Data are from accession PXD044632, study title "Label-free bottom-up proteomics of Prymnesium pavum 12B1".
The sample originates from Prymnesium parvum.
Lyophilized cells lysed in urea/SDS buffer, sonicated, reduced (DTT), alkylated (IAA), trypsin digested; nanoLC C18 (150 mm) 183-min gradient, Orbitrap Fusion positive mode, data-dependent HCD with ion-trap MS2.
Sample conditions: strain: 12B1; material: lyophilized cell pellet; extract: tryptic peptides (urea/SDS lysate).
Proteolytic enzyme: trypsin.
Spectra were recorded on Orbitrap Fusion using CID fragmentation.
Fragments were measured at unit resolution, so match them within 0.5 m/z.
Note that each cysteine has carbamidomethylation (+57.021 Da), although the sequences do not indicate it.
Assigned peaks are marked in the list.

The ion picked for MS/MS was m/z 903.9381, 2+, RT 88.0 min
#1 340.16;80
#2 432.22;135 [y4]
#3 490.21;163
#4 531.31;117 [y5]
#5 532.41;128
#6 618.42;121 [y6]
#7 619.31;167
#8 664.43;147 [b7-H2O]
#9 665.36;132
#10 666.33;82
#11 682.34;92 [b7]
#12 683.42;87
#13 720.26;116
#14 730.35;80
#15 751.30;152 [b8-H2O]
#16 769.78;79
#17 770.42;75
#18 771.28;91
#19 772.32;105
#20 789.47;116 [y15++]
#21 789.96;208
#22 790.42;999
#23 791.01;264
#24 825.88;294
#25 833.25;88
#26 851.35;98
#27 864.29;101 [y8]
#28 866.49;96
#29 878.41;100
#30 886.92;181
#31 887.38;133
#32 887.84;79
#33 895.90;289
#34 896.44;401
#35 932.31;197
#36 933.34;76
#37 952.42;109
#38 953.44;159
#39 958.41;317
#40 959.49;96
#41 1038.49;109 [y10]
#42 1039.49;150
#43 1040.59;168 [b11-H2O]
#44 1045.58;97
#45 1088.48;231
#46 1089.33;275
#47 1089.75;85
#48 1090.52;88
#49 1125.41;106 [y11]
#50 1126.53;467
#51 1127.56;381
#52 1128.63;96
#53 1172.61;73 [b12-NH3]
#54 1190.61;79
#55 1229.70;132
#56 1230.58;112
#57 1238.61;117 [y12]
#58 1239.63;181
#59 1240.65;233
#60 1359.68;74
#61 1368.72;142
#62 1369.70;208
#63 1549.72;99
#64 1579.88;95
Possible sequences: {"GTAPIELSSSDMSVGDLK": 0.90}
Elemental formula: C75H127N19O30S
Error: -5.6 ppm
Backbone bonds with an ion: 8 of 17
Stretches of unproven order: G1-A3, P4-E6, D11-M12, G15-K18